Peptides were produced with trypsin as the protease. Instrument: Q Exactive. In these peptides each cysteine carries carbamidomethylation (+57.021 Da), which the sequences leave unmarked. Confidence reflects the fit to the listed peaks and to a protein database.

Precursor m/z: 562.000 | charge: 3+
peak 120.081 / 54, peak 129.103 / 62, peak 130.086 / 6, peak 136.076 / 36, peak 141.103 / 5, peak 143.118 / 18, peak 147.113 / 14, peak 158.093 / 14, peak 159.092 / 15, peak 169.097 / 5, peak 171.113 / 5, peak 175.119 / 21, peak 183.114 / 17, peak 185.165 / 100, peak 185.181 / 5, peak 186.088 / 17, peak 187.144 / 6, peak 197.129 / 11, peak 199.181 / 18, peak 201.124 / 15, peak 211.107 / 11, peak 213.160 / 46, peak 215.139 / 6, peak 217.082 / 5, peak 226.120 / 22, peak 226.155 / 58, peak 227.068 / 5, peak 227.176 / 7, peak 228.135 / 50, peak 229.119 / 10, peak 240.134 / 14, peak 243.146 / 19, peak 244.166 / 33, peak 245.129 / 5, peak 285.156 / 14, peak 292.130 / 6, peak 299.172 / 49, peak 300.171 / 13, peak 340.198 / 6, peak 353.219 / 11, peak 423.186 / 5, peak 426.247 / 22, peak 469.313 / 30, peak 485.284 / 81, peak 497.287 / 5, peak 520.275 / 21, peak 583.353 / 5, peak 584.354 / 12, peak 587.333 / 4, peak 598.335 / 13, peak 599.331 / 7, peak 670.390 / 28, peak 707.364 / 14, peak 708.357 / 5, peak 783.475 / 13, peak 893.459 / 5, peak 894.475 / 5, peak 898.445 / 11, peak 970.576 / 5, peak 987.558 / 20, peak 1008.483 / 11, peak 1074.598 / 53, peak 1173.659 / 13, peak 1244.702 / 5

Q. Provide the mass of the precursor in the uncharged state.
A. 1682.978 Da. Working: subtract the proton mass 1.00728 from the m/z, then multiply by 3.

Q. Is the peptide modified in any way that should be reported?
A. Nope.

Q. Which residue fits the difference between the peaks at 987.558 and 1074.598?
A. Delta = 87.040; match: serine (S) (residue mass 87.032).

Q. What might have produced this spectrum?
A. VILNAVSGFLSNPKPK [99%]

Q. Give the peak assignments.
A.
120.081  immonium F
129.103  y1-H2O
130.086  y1-NH3
143.118  internal AV-CO
147.113  y1
158.093  internal NA-CO
171.113  internal AV
183.114  internal LS-H2O
185.165  a2
186.088  internal NA
199.181  internal IL-CO
201.124  internal LS
213.160  b2
226.155  y2-H2O
227.176  internal IL
228.135  internal LN
244.166  y2
285.156  internal NAV
292.130  internal SGF
299.172  internal LNA
340.198  internal NPK
469.313  y4
485.284  y9-H2O++
583.353  y5
587.333  y11++
670.390  y6
783.475  y7
987.558  y9
1074.598  y10
1173.659  y11
1244.702  y12

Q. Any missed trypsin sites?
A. There are none.